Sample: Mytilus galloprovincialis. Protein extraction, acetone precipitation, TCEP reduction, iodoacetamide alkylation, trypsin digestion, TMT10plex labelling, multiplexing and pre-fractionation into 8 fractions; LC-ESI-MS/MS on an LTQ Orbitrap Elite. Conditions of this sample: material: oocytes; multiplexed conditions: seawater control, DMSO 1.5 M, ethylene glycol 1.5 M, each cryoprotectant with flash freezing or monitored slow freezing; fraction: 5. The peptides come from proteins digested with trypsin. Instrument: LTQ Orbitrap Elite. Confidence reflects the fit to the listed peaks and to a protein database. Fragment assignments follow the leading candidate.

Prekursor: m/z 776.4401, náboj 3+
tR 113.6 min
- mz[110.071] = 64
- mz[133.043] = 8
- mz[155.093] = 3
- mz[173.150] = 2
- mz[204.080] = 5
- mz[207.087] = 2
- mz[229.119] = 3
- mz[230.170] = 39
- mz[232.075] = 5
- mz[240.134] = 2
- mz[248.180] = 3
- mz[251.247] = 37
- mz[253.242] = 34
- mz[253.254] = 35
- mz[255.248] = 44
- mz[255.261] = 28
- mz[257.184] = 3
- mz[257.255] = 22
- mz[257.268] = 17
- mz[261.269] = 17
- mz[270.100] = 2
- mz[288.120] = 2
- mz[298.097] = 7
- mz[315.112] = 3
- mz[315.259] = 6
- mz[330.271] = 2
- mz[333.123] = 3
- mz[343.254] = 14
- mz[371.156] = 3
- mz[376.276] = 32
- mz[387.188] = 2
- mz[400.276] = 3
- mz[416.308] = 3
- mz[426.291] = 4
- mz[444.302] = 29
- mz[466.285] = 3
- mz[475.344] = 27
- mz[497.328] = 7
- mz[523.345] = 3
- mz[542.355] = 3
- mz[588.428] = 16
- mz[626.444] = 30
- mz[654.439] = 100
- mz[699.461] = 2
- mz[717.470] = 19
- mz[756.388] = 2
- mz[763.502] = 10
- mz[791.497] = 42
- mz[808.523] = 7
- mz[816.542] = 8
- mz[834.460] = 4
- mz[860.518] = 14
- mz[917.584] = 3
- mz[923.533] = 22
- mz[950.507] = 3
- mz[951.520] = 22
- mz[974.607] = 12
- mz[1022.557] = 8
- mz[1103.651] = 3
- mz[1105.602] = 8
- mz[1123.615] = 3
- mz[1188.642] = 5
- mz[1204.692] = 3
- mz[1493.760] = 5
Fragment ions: 110.071 is imm. H, 133.043 is imm. C(cam), 204.080 is int C(cam)A-CO, 229.119 is int VE, 230.170 is cleaved tag, 232.075 is int C(cam)A, 270.100 is int HC(cam)-CO, 288.120 is int TEG, 298.097 is int HC(cam), 315.112 is int C(cam)AT-H2O, 315.259 is a1, 333.123 is int C(cam)AT, 343.254 is b1, 376.276 is y1, 387.188 is int EGTV, 416.308 is a2, 426.291 is b2-H2O, 444.302 is b2, 475.344 is y2, 523.345 is b3-H2O, 588.428 is y3, 626.444 is a4, 654.439 is b4, 699.461 is y4-H2O, 717.470 is y4, 756.388 is b12++, 763.502 is a5, 791.497 is b5, 816.542 is y5, 917.584 is y6, 923.533 is a6, 951.520 is b6, 974.607 is y7, 1022.557 is b7, 1103.651 is y8, 1105.602 is b8-H2O, 1123.615 is b8, 1204.692 is y9, 1493.760 is b12-H2O
Interpretation: (tmt)-LTPLHC(cam)ATTEGTVEIVK(tmt) [very strong]
Precursor error: +0.5 ppm
Matched intensity: 66%
Source protein: Ion transport domain-containing protein (MGAL_10B009015, A0A8B6GIP7)
Location: 340-356
Residues whose order the peaks leave open: P3-L4